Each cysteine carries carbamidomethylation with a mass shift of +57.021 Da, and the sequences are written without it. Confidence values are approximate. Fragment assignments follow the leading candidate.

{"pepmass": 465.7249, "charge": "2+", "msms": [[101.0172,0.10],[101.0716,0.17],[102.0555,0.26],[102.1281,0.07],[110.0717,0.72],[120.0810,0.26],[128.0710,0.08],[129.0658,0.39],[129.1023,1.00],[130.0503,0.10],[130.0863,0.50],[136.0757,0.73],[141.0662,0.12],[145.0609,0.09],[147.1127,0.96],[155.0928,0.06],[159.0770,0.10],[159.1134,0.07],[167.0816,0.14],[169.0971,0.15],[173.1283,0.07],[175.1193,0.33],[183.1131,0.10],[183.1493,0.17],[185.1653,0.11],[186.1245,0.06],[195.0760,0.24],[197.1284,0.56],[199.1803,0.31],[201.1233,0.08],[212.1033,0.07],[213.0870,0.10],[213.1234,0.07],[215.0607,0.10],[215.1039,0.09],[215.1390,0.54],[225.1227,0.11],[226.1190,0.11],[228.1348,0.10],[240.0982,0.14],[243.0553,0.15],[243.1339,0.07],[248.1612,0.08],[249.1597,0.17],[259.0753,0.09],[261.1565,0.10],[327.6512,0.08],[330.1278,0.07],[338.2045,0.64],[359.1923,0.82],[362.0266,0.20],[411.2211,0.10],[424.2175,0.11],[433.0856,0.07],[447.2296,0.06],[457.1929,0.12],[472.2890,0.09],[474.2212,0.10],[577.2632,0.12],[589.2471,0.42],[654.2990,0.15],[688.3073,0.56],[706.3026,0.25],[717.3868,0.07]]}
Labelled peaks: 147.1127 -> y1, 359.1923 -> y3, 474.2212 -> y4, 589.2471 -> y5, 243.1339 -> b2, 129.1023 -> y1-H2O, 130.0863 -> y1-NH3, 457.1929 -> y4-NH3, 225.1227 -> b2-H2O, 102.0555 -> a1, 215.1390 -> a2, 330.1278 -> VDD internal
Top candidate: EIVDDPDK
Confidence: high, 99%
Molecular formula: C39H63N9O17
Error: +1.1 ppm
Intensity explained: 35%
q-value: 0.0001
Taxon: Danio rerio
Measured neutral mass: 929.435 Da
Order not shown by the fragments: E1-I2, P6-D7

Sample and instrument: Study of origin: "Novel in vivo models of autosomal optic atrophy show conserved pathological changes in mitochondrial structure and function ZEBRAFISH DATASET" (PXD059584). Species sampled: Danio rerio. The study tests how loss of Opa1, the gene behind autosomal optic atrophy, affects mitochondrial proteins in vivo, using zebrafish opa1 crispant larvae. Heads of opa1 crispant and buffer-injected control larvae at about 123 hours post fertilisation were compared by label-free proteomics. Sample conditions: material: larval heads. Enzymatic digestion was performed using trypsin. Tandem mass spectra were obtained on Q Exactive. The peak lists were processed by MaxQuant, which moves fragments of known charge to their 1+ m/z.